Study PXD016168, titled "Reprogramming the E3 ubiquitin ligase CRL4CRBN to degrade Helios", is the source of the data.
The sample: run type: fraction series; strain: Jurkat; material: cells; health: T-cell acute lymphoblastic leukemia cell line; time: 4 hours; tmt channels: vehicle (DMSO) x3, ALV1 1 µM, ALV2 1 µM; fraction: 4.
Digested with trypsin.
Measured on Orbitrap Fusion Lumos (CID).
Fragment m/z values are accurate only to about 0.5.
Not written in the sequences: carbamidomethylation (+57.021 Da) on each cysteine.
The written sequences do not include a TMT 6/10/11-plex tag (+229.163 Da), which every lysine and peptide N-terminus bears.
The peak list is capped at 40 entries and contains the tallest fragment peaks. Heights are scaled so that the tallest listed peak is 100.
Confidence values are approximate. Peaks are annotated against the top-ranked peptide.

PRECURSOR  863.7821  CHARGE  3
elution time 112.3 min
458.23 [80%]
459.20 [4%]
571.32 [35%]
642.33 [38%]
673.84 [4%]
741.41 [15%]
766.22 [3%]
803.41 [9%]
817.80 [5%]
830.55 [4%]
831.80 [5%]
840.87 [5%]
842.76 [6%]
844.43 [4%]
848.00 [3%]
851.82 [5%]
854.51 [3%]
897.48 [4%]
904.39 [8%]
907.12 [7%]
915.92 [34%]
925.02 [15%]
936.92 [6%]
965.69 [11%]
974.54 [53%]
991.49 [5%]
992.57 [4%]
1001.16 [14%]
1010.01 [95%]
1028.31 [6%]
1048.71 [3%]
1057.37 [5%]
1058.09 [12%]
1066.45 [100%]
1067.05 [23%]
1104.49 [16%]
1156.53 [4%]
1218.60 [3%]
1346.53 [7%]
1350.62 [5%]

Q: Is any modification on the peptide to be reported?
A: No, nothing to report.

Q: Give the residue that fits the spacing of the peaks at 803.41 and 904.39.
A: The residue mass of threonine (T) is 101.05, which matches the gap of 100.98.

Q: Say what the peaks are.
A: 458.23 y4 | 571.32 y5 | 642.33 y6 | 741.41 y7 | 854.51 y8 | 1156.53 y11 | 803.41 b6 | 904.39 b7 | 991.49 b8 | 1104.49 b9 | 1218.60 b10 | 1346.53 b11 | 673.84 b11++ | 817.80 b14++ | 925.02 b16++ | 974.54 b17++ | 1010.01 b18++ | 1066.45 b19++ | 915.92 b16-H2O++ | 965.69 b17-H2O++ | 1001.16 b18-H2O++ | 459.20 y4 M+1 | 992.57 b8 M+1

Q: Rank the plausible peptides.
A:
- NSSDGLTSLNQSNSTLVALPEGR (firm)

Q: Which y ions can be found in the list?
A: y4, y5, y6, y7, y8 and y11.

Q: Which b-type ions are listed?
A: b6, b7, b8, b9, b10, b11, b14, b16, b17, b18 and b19.

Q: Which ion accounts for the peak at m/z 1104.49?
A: It is b9 at m/z 1104.49: the first 9 residues (NSSDGLTSL), charge 1+.